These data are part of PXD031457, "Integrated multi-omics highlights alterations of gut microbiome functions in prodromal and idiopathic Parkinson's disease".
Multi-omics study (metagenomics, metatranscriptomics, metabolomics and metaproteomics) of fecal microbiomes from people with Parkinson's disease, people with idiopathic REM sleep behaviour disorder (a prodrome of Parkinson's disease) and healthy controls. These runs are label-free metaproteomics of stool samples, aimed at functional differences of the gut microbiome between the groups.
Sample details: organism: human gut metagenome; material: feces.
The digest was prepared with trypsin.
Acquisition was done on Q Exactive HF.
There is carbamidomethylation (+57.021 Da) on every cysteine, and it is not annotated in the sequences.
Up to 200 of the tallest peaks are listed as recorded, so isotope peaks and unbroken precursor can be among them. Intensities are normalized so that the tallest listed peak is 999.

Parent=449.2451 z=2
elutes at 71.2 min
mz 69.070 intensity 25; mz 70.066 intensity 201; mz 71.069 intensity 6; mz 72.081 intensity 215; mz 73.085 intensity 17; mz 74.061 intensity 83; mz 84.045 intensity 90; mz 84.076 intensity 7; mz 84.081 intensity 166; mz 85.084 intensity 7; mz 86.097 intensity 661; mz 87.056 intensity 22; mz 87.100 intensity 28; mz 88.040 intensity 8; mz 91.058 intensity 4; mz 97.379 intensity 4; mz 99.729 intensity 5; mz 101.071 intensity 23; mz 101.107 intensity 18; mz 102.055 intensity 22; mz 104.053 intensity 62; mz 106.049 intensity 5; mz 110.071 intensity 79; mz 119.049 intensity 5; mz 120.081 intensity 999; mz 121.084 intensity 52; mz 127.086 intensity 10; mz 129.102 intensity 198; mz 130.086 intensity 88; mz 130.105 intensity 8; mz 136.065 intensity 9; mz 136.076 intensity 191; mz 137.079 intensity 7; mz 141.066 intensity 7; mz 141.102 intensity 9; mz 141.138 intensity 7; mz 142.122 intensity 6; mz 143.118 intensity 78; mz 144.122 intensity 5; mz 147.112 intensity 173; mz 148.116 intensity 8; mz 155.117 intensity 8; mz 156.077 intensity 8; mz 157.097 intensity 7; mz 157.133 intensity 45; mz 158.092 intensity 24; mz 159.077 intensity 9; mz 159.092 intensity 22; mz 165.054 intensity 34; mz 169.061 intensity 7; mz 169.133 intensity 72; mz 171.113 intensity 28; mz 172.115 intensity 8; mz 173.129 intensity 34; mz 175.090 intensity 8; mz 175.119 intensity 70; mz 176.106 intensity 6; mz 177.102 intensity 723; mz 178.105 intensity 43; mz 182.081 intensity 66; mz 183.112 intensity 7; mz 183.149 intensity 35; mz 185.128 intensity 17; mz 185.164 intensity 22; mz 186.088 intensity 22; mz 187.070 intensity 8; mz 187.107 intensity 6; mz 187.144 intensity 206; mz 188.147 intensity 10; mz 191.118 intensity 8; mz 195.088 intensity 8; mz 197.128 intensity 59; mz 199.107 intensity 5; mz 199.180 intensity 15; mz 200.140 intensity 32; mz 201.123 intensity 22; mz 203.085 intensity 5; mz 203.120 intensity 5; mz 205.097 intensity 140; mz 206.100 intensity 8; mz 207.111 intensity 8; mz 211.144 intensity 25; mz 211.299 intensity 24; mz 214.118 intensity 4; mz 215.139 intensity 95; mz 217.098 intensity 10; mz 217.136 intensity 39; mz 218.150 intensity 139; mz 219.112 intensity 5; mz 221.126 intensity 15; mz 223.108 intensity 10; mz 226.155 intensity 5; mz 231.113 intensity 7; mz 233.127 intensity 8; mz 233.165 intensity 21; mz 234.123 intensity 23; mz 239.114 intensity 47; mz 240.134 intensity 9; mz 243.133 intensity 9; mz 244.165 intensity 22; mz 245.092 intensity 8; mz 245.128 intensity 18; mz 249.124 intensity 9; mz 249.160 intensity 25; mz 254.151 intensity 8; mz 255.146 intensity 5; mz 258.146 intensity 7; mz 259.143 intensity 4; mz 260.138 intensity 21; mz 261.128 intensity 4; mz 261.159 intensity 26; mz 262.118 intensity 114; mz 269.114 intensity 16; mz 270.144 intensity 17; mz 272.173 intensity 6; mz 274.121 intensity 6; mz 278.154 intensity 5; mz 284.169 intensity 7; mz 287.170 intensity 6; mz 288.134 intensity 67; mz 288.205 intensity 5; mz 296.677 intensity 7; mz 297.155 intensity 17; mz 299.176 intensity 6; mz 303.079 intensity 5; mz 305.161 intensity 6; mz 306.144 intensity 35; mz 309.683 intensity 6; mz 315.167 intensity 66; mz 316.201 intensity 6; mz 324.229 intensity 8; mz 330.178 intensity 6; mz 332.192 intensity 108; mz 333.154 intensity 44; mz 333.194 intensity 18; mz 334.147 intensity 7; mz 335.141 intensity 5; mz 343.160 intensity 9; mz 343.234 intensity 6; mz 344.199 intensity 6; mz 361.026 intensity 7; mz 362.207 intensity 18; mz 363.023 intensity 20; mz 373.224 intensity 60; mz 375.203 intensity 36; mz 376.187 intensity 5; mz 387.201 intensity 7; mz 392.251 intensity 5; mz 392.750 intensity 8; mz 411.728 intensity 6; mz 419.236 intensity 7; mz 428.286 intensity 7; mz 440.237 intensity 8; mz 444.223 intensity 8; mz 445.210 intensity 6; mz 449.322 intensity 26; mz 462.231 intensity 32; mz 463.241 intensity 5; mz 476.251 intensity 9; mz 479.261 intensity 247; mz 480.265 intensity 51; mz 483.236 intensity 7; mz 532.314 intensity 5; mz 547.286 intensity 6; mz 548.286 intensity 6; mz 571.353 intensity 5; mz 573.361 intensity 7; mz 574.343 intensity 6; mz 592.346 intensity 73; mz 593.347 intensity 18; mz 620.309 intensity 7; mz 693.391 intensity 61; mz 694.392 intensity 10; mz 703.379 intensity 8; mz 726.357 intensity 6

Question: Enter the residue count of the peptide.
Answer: The peptide has 8 residues.

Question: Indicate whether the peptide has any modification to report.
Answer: Modifications to report: none.

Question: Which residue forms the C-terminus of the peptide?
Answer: K, lysine.

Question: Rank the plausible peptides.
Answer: GFTIFNAK
P(correct): 0.99

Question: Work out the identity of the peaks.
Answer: T immonium 74.061; K-NH3 immonium 84.081; K-NH3 immonium iso1 85.084; L/I immonium 86.097; N immonium 87.056; L/I immonium iso1 87.100; K immonium 101.107; F immonium 120.081; F immonium iso1 121.084; y1-H2O 129.102; y1-NH3 130.086; y1-H2O iso1 130.105; y1 147.112; y1 iso1 148.116; internal NA-CO 158.092; a2 177.102; a2 iso1 178.105; internal NA 186.088; internal TI-CO 187.144; internal TI-CO iso1 188.147; internal TI-H2O 197.128; y2-H2O 200.140; y2-NH3 201.123; b2 205.097; b2 iso1 206.100; internal TI 215.139; y2 218.150; internal FT-H2O 231.113; internal IF-CO 233.165; internal FN-CO 234.123; y4++ 240.134; internal FT 249.124; internal IF 261.159; internal FN 262.118; b3-H2O 288.134; y5++ 296.677; b3 306.144; y3-NH3 315.167; y3 332.192; internal FNA 333.154; y3 iso1 333.194; internal FTI-H2O 344.199; internal FTI 362.207; internal IFN 375.203; y7-H2O++ 411.728; p-H2O++ 440.237; y4-NH3 462.231; internal TIFN 476.251; y4 479.261; y4 iso1 480.265; y5 592.346; y5 iso1 593.347; y6 693.391; y6 iso1 694.392

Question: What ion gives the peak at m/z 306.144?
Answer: m/z 306.144, ion b3, the first 3 residues (GFT), charge 1+.

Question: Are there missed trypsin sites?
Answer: It has none.